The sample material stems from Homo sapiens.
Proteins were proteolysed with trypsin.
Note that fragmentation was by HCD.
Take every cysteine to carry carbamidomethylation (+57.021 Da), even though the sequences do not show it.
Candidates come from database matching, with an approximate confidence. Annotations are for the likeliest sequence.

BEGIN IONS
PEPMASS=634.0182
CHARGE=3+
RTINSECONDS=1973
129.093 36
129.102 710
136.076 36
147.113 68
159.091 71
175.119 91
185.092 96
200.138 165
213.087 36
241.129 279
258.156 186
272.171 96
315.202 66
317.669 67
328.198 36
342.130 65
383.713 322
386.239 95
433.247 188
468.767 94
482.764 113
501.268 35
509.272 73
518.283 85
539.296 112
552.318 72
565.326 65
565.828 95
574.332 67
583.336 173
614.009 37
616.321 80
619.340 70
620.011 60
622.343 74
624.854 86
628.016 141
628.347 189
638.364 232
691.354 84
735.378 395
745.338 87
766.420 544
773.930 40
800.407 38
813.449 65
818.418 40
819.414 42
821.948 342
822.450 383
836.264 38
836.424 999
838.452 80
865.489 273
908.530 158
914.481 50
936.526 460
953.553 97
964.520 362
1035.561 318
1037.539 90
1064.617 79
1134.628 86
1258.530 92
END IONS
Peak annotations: 836.424 -> y7; 766.420 -> b7; 936.526 -> b9; 735.378 -> y6; 822.450 -> y15^2 iso1; 964.520 -> y8; 821.948 -> y15^2; 383.713 -> b7^2; 1035.561 -> y9; 241.129 -> b2-17; 865.489 -> b8; 638.364 -> b6; 628.347 -> parent-17^3; 433.247 -> b8^2; 258.156 -> b2; 583.336 -> b11^2; 200.138 -> int. AK; 908.530 -> a9; 628.016 -> parent-18^3; 482.764 -> y8^2; 539.296 -> b5; 185.092 -> int. PS; 468.767 -> b9^2; 175.119 -> y1; 1134.628 -> y10; 624.854 -> b12-18^2; 518.283 -> y9^2; 616.321 -> y5-18; 1064.617 -> b10; 509.272 -> y9-18^2; 317.669 -> y5^2; 574.332 -> b11-18^2; 819.414 -> y7-18 iso1; 818.418 -> y7-18
Assignment: TRPPSVQVAKTTPFNTR (0.99)
Modified residues: none
Calculated monoisotopic mass: 1899.0326 Da
Error: +0.1 ppm
Explained intensity: 74%
Bonds covered: 10 of 16